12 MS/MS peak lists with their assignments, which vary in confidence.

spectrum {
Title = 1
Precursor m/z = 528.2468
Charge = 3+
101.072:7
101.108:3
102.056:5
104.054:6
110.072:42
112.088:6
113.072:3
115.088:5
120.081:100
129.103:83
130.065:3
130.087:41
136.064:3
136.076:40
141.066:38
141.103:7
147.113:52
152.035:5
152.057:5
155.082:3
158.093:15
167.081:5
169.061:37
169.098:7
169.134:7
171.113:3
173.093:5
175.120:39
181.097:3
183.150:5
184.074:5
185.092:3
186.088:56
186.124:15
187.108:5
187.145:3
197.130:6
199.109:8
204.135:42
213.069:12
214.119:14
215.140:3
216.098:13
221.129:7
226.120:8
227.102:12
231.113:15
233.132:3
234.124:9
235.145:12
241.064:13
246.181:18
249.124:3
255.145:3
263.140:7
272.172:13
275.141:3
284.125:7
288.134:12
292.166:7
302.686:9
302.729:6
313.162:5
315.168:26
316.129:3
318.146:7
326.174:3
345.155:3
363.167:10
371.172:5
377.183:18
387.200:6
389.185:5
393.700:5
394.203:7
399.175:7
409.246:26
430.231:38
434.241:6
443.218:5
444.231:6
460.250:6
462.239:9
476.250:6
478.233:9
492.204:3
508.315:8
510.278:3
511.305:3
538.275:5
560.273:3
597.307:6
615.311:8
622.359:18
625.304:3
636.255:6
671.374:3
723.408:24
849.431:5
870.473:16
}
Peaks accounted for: 101.072 immonium Q, 101.108 a1, 102.056 immonium E, 110.072 immonium H, 129.103 y1-H2O, 130.087 y1-NH3, 136.076 immonium Y, 147.113 y1, 186.124 y2-H2O, 187.108 y2-NH3, 204.135 y2, 275.141 b2-NH3, 284.125 PEG internal, 292.166 b2, 315.168 y3-H2O, 326.174 VPE internal, 430.231 y4, 443.218 b8-H3PO4^2, 462.239 b4-H2O, 492.204 b8^2, 671.374 y7
Sequence: KYTSQS[Phospho]HAAVPEGK
Posterior probability: 40%
Alternative assignments: KYT[Phospho]SQSHAAVPEGK - 30%; KYTS[Phospho]QSHAAVPEGK - 15%
Taxon: Neurospora crassa

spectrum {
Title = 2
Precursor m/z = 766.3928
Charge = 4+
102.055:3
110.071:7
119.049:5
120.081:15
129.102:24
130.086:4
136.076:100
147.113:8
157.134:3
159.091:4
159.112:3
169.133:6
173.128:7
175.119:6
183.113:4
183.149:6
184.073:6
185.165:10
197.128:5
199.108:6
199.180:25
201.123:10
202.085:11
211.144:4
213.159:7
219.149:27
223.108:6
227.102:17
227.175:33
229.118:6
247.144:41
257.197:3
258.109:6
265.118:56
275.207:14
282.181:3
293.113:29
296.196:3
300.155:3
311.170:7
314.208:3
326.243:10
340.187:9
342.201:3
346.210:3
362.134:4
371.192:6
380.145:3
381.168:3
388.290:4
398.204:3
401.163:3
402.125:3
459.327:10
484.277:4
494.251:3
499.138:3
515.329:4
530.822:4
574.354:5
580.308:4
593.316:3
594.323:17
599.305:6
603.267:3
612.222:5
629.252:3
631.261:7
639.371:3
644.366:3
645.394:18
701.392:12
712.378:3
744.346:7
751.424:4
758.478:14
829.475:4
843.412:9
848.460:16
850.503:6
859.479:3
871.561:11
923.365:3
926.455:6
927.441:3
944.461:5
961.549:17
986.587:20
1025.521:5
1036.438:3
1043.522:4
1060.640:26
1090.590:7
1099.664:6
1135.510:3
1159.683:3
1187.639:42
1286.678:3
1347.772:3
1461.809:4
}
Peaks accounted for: 102.055 immonium E, 110.071 immonium H, 129.102 y1-H2O, 130.086 y1-NH3, 136.076 immonium Y, 147.113 y1, 159.091 immonium W, 257.197 y2-H2O, 258.109 ADA internal, 265.118 a2, 275.207 y2, 293.113 b2, 296.196 IVT-H2O internal, 300.155 IAD internal, 314.208 IVT internal, 342.201 LDL internal, 362.134 b3-H2O, 371.192 IADA internal, 380.145 b3, 381.168 GWH internal, 388.290 y3, 401.163 LDGD internal, 402.125 DGDN internal, 459.327 y4, 494.251 GWHI internal, 574.354 y5, 645.394 y6, 758.478 y7, 871.561 y8, 923.365 b7, 986.587 y9, 1036.438 b8, 1099.664 y10, 1135.510 b9
Sequence: YESYGWHIVTVLDGDNNLDLIADAIKK
Posterior probability: 99%
Bonds covered: 15 of 26; Taxon: Neurospora crassa

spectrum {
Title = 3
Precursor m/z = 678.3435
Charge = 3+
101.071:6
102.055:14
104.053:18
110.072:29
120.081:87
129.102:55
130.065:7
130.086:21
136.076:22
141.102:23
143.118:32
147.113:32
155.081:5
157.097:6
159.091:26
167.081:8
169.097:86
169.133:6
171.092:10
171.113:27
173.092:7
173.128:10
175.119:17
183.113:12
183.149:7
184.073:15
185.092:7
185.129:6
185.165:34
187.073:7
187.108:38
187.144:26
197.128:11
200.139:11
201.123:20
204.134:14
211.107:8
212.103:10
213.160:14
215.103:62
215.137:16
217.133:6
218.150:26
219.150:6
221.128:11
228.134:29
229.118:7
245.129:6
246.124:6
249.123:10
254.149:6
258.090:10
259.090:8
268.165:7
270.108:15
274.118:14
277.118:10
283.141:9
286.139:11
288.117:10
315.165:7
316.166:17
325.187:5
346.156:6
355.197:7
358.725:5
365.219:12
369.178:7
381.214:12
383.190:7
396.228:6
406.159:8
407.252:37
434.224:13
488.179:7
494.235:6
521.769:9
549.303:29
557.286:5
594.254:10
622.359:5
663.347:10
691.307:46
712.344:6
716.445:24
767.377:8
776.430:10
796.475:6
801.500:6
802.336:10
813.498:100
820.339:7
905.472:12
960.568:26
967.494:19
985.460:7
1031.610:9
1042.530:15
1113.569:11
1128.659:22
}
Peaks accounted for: 102.055 immonium E, 110.072 immonium H, 120.081 immonium F, 129.102 y1-H2O, 130.086 y1-NH3, 147.113 y1, 159.091 immonium W, 183.113 y3^2, 187.108 a2, 200.139 y2-H2O, 201.123 y2-NH3, 215.103 b2, 218.150 y2, 270.108 DAT-H2O internal, 286.139 b3, 288.117 DAT internal, 325.187 LNP internal, 365.219 y3, 369.178 b4-H2O, 494.235 HELN internal, 521.769 y9^2, 549.303 y5, 557.286 y10^2, 663.347 y6, 767.377 y13^2, 776.430 y7, 905.472 y8, 1042.530 y9, 1113.569 y10
Sequence: VDATLSWFAHELNPSFAK
Posterior probability: 99%
Bonds covered: 12 of 17; Taxon: Neurospora crassa

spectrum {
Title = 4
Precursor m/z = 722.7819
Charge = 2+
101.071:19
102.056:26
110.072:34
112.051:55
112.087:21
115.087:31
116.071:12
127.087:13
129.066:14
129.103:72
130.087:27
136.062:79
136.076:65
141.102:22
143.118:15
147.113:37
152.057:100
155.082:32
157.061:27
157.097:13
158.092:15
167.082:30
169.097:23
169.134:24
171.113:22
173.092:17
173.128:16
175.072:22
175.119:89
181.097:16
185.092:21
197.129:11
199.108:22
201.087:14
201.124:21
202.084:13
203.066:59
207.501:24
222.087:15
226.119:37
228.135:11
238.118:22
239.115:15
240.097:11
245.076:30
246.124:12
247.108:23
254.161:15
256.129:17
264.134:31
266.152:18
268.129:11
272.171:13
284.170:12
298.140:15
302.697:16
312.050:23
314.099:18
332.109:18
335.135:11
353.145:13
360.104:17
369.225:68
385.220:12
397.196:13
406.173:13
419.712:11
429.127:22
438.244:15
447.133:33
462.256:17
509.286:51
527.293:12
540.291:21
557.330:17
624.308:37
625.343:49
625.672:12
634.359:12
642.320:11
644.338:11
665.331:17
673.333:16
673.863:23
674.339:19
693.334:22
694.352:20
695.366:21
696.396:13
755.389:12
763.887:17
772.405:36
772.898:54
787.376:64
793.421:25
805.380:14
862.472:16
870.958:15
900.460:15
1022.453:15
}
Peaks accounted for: 102.056 immonium E, 112.087 immonium R-NH3, 136.076 immonium Y, 158.092 y1-NH3, 175.072 a2, 175.119 y1, 203.066 b2, 254.161 y2-H2O, 272.171 y2, 314.099 b3-H2O, 332.109 b3, 360.104 DED internal, 369.225 y3, 429.127 b4-H2O, 438.244 y4-H3PO4, 447.133 b4, 509.286 y5-H3PO4, 624.308 y6-H3PO4, 787.376 y7-H3PO4, 900.460 y8-H3PO4
Sequence: SDEDIYDAS[Phospho]PPR
Posterior probability: 99%
Bonds covered: 6 of 11; Taxon: Neurospora crassa

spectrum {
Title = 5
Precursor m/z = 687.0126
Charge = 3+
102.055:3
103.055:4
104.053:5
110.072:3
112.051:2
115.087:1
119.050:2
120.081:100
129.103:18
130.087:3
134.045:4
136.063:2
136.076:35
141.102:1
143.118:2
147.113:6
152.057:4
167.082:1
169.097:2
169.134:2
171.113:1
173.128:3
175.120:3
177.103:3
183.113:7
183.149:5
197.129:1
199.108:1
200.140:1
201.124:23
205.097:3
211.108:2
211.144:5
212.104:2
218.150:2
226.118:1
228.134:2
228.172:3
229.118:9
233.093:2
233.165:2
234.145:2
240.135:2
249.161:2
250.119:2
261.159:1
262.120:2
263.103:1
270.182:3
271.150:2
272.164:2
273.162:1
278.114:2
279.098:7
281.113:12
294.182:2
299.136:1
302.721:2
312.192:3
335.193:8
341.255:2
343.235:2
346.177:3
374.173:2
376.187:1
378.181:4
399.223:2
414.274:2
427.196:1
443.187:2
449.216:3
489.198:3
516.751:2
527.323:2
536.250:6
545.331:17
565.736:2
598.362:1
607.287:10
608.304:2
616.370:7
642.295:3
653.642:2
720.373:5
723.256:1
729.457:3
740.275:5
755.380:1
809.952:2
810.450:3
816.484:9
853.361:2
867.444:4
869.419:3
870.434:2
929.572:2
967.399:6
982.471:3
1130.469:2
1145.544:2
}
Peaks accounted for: 129.103 y1-H2O, 130.087 y1-NH3, 136.076 immonium Y, 147.113 y1, 234.145 y2, 271.150 b2, 294.182 PLT-H2O internal, 312.192 PLT internal, 335.193 y3, 399.223 PLTS internal, 516.751 b9-H3PO4^2, 527.323 y5-H2O, 545.331 y5, 565.736 b9^2, 598.362 y6-H2O, 616.370 y6, 642.295 b6-H3PO4, 723.256 b6-NH3, 729.457 y7, 740.275 b6, 755.380 b7-H3PO4, 816.484 y8, 853.361 b7, 869.419 b8-H3PO4, 929.572 y9, 967.399 b8, 1130.469 b9
Sequence: NRSS[Phospho]TNLNYLSLAPLTSK
Posterior probability: 45%
Alternative assignments: NRS[Phospho]STNLNYLSLAPLTSK - 40%; NRSST[Phospho]NLNYLSLAPLTSK - 15%
Taxon: Neurospora crassa

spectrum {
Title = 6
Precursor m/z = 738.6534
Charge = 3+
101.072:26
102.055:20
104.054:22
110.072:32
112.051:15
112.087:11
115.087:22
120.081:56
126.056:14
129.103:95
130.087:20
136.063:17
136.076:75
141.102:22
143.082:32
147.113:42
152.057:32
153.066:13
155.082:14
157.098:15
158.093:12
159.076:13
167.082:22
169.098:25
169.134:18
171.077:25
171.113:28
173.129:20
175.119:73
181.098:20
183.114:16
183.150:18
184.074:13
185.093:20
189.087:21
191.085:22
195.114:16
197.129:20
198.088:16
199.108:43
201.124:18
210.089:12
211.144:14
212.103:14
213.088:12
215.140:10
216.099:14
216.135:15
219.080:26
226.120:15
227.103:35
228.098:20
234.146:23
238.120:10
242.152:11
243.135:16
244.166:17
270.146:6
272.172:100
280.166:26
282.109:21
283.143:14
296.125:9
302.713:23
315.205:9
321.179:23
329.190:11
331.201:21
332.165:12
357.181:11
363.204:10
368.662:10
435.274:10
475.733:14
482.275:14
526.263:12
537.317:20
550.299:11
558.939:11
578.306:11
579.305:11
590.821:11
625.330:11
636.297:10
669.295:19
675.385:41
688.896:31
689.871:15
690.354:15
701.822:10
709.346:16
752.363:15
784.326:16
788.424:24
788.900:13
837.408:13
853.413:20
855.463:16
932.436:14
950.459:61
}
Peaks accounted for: 101.072 immonium Q, 112.087 immonium R-NH3, 120.081 immonium F, 158.093 y1-NH3, 175.119 y1, 329.190 b3, 435.274 y3, 475.733 y8^2, 550.299 y4, 752.363 y6, 853.413 y7, 932.436 y8-H2O, 950.459 y8
Sequence: RATGT[Phospho]TSQS[Phospho]TLPTSDDLFR
Posterior probability: 20%
Alternative assignments: RATGTTS[Phospho]QS[Phospho]TLPTSDDLFR - 15%; RATGTT[Phospho]SQS[Phospho]TLPTSDDLFR - 15%; RATGTTSQS[Phospho]T[Phospho]LPTSDDLFR - 10%

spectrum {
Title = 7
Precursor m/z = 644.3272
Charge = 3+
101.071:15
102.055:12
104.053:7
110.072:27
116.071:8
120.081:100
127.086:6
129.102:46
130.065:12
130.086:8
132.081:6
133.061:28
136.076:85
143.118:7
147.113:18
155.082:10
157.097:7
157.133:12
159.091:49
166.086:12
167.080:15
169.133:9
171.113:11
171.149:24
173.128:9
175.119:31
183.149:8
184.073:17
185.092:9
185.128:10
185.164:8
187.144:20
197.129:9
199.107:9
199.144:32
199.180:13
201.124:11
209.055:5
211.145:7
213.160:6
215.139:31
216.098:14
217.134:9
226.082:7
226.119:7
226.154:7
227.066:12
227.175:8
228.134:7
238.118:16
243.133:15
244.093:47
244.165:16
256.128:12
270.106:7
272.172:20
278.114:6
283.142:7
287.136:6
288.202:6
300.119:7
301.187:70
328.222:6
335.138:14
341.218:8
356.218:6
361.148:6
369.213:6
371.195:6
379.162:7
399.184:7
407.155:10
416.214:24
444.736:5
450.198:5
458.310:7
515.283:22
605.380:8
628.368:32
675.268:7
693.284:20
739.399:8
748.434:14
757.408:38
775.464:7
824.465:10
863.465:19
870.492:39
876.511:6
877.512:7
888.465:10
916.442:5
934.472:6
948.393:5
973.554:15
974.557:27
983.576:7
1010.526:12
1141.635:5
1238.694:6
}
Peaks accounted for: 101.071 immonium Q, 102.055 immonium E, 129.102 y1-H2O, 130.086 y1-NH3, 136.076 immonium Y, 147.113 y1, 216.098 a2, 226.082 b2-H2O, 226.154 y2-H2O, 227.066 b2-NH3, 238.118 APS-H2O internal, 244.093 b2, 244.165 y2, 256.128 APS internal, 270.106 DGP internal, 287.136 SQA internal, 301.187 y3, 356.218 ILE internal, 369.213 PSAI internal, 379.162 a3, 399.184 y4-NH3, 407.155 b3, 416.214 y4, 450.198 YSQA internal, 515.283 y5, 628.368 y6, 675.268 b6-H2O, 693.284 b6, 739.399 y7-H2O, 757.408 y7, 870.492 y8, 983.576 y9, 1141.635 y11, 1238.694 y12
Sequence: DQYSQAPSAILELVDGPK
Posterior probability: 99%
Bonds covered: 13 of 17; Taxon: Neurospora crassa

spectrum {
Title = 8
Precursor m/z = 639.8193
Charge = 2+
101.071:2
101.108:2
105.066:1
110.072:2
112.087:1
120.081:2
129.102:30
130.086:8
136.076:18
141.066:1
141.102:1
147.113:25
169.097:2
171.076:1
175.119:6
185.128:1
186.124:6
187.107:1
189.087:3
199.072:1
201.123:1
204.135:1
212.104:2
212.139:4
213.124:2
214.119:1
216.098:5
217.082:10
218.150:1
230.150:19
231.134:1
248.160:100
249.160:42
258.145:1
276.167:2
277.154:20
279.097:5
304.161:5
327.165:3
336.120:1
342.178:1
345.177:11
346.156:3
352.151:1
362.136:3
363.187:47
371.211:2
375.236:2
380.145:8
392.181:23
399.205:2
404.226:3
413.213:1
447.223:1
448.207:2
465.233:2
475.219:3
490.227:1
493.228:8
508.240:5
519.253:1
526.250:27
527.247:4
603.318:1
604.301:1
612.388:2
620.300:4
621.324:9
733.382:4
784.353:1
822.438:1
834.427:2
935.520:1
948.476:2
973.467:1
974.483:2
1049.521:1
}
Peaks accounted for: 112.087 immonium R-NH3, 141.066 b2-H2O, 175.119 y1, 212.104 b3-H2O, 404.226 y4, 519.253 y5, 620.300 y6, 733.382 y7, 834.427 y8, 948.476 y9, 1049.521 y10
Sequence: GTATNTLTDATGR
Posterior probability: 90%
Bonds covered: 8 of 12; Taxon: Neurospora crassa

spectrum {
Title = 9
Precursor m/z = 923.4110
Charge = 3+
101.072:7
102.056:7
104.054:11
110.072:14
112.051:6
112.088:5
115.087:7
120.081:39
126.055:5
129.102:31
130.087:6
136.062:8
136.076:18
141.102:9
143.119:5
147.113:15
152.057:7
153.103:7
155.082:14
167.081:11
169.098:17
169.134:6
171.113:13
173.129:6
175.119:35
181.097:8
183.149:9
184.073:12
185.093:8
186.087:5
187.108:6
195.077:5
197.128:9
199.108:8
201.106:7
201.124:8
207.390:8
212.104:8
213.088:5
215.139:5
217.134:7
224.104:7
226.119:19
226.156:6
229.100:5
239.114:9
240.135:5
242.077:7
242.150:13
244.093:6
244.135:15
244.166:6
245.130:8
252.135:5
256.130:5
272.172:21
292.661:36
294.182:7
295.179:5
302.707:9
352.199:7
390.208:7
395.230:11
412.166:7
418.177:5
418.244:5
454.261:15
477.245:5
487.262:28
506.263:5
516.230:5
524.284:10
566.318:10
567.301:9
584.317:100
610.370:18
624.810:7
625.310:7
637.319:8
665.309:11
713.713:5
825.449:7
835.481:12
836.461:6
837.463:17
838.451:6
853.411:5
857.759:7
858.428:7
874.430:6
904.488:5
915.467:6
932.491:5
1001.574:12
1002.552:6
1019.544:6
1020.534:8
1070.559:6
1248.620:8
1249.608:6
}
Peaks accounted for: 104.054 immonium M, 112.088 immonium R-NH3, 120.081 immonium F, 143.119 a2, 153.103 b2-H2O, 171.113 b2, 175.119 y1, 242.150 b3, 244.135 y5^2, 252.135 PPG internal, 292.661 y6^2, 294.182 VPP internal, 390.208 y4, 487.262 y5, 524.284 b7-H2O, 584.317 y6, 624.810 y14-H3PO4^2, 625.310 y14-H3PO4^2+i, 837.463 y9, 1248.620 y14-H3PO4
Sequence: LGAVSGGSGWAFGSGMPMGGS[Phospho]PGVPPGSAR
Posterior probability: 90%
Bonds covered: 7 of 29; Taxon: Neurospora crassa

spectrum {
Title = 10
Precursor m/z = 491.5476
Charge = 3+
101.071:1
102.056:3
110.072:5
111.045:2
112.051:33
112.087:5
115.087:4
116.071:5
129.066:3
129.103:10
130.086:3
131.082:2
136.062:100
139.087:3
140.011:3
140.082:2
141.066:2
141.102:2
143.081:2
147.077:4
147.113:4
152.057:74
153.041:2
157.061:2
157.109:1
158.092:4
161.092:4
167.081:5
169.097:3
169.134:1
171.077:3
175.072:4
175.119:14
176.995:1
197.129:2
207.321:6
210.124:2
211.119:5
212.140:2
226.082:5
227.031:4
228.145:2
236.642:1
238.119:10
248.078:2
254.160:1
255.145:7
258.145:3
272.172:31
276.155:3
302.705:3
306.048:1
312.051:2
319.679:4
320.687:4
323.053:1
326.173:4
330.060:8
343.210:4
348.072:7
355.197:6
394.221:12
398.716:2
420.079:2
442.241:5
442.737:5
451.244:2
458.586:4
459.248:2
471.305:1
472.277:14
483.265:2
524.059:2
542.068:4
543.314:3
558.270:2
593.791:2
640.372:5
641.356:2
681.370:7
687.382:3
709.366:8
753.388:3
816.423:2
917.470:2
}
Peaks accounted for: 102.056 immonium E, 112.087 immonium R-NH3, 157.109 y1-H2O, 158.092 y1-NH3, 161.092 a2, 171.077 b2-H2O, 175.119 y1, 254.160 y2-H2O, 255.145 y2-NH3, 272.172 y2, 343.210 y3, 471.305 y4, 558.270 y10-H3PO4^2, 593.791 y11-H3PO4^2, 687.382 y6, 816.423 y7, 917.470 y8
Sequence: TSAS[Phospho]ETEESKAPR
Posterior probability: 85%
Bonds covered: 7 of 12; Taxon: Neurospora crassa

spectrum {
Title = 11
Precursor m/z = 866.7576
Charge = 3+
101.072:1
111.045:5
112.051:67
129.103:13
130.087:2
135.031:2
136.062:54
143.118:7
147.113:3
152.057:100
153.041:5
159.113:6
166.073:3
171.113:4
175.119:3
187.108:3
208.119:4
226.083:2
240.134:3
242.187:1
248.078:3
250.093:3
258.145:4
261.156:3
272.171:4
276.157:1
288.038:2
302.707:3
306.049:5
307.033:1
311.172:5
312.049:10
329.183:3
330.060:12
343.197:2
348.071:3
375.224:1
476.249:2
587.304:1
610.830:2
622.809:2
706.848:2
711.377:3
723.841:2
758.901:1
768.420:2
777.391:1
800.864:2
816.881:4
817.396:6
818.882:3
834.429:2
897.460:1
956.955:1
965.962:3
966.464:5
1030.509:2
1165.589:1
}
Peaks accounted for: 101.072 immonium Q, 129.103 y1-H2O, 130.087 y1-NH3, 143.118 a2, 147.113 y1, 171.113 b2, 240.134 b3-H2O, 258.145 b3, 261.156 y2, 311.172 b4-H2O, 329.183 b4, 476.249 y4, 965.962 y19-H3PO4^2, 966.464 y19-H3PO4^2+i, 1165.589 y23-H3PO4^2
Sequence: AVSALKPTRPSSSASASS[Phospho]QTQSQNK
Posterior probability: 25%
Alternative assignments: AVSALKPTRPSSSASAS[Phospho]SQTQSQNK - 20%; AVSALKPTRPSSSAS[Phospho]ASSQTQSQNK - 20%; AVSALKPTRPSSS[Phospho]ASASSQTQSQNK - 5%

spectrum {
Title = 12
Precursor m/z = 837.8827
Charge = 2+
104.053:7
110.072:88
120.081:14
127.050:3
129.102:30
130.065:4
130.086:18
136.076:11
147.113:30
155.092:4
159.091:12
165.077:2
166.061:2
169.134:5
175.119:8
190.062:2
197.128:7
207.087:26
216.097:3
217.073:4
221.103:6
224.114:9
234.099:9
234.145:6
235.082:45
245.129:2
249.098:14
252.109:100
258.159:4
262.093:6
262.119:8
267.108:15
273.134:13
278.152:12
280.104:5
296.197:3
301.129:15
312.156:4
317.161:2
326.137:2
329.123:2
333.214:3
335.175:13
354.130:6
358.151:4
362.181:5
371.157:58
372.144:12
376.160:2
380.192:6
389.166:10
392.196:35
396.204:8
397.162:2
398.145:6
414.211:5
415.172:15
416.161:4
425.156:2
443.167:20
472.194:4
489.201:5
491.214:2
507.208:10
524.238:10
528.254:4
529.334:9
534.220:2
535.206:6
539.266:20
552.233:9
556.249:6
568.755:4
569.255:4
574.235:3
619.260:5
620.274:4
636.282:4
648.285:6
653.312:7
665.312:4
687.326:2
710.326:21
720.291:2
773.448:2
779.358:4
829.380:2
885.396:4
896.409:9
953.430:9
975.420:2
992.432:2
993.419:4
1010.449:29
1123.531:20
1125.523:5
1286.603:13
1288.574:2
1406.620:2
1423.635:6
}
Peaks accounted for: 104.053 immonium M, 110.072 immonium H, 120.081 immonium F, 129.102 y1-H2O, 130.086 y1-NH3, 136.076 immonium Y, 147.113 y1, 159.091 immonium W, 224.114 a2, 234.099 b2-H2O, 235.082 b2-NH3, 252.109 b2, 262.119 NF internal, 273.134 HY-CO internal, 278.152 y2, 301.129 HY internal, 335.175 y3, 358.151 WGN internal, 371.157 b3-H2O, 372.144 b3-NH3, 376.160 GNFG internal, 389.166 b3, 392.196 y4, 414.211 HYL internal, 415.172 NHY internal, 524.238 a4, 528.254 NHYL internal, 534.220 b4-H2O, 535.206 b4-NH3, 539.266 y5, 552.233 b4, 568.755 b10^2, 569.255 b10^2+i, 636.282 y6-NH3, 648.285 b5-NH3, 653.312 y6, 665.312 b5, 710.326 y7, 779.358 b7, 829.380 parent-NH3^2, 896.409 y8, 953.430 y9, 993.419 y10-NH3, 1010.449 y10, 1123.531 y11, 1286.603 y12, 1406.620 y13-NH3, 1423.635 y13
Sequence: HNHYLGGWGNFGGMK
Posterior probability: 99%
Bonds covered: 13 of 14; Taxon: Neurospora crassa

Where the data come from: The sample analysed here came from Neurospora crassa. The study asks how Neurospora crassa changes protein phosphorylation in the first minutes after sensing plant cell wall-related sugars. Sucrose-grown wild-type mycelium was starved briefly, then shifted for 2 min to D-galacturonic acid plus L-rhamnose, D-glucose, D-xylose, cellobiose or glucomannodextrins, or kept for 1 h without carbon, with 4 biological replicates. Global proteome and IMAC-enriched phosphoproteome were measured label-free. Digestion enzyme: trypsin. Mass spectrometer: Q Exactive.